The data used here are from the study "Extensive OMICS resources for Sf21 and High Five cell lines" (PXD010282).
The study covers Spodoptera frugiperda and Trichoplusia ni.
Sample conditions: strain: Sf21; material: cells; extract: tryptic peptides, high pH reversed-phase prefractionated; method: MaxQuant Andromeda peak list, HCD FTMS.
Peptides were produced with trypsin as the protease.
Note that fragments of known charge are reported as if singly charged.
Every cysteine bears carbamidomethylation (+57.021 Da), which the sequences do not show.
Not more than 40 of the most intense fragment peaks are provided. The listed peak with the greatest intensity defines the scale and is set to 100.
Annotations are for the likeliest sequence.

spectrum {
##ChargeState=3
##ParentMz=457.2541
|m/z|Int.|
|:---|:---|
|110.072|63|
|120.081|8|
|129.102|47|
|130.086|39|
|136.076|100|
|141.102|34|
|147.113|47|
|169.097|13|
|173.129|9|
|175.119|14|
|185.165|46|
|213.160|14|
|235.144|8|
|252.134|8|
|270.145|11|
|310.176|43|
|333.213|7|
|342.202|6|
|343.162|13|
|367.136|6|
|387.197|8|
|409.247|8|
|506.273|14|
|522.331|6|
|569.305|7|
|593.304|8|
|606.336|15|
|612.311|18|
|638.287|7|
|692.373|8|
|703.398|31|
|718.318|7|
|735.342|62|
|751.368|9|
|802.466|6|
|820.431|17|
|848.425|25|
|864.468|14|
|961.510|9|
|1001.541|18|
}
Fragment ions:
mz,ion
110.07,imm(H)
129.10,y1-H2O
130.09,y1-NH3
136.08,imm(Y)
141.10,a2
147.11,y1
169.10,b2
185.17,internal LV-CO
213.16,internal LV
252.13,b3-H2O
270.15,b3
310.18,y2
342.20,internal DLL
343.16,internal NDL
367.14,internal HND
409.25,y3
506.27,b5
522.33,y4
718.32,b7-NH3
735.34,b7
820.43,a8
848.43,b8
961.51,b9
1001.54,y8
Shortlist:
1. PATVHNDLLVYK, 99%
PTMs: none
Formula: C63H100N16O18
Calculated monoisotopic mass: 1368.7402 Da
Share of listed intensity explained: 79%
Bonds covered: 9 of 11
Observed mass: 1368.740 Da
Residues the ladder does not order: P1-A2, N6-D7